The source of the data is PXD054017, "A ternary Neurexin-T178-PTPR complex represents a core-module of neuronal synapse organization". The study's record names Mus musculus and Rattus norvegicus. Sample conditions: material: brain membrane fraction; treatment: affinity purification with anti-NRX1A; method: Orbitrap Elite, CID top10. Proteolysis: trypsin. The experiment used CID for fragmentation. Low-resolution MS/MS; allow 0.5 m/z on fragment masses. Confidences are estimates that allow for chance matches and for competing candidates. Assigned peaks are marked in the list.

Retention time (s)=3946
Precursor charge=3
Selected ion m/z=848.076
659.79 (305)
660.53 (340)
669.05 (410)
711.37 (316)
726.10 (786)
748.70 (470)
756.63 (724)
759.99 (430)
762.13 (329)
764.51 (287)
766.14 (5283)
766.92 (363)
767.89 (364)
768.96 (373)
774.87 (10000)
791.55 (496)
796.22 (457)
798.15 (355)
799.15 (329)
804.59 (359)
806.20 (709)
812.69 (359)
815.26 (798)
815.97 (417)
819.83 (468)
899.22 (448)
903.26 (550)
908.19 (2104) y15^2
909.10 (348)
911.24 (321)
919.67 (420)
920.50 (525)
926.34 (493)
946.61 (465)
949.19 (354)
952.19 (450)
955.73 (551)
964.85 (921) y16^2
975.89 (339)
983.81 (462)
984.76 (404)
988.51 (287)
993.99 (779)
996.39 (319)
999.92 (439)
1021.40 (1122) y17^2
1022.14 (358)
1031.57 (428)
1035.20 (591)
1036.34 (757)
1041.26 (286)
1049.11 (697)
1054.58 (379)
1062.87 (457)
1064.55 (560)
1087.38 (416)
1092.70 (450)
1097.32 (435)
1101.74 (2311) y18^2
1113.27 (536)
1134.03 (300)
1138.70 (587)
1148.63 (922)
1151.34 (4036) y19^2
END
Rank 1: LQVC[+57.0215]NLC[+57.0215]GFNPTPHLVEKTEW, 0.99
PTMs: carbamidomethylation on C4 and carbamidomethylation on C7; Elemental formula: C113H172N30O33S2; Monoisotopic mass: 2541.2145 Da; Share of listed intensity explained: 20%; Backbone bonds with an ion: 5 of 20; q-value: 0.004; Organism: Mus musculus; Residues whose order the peaks leave open: L1-Q2, C7-W21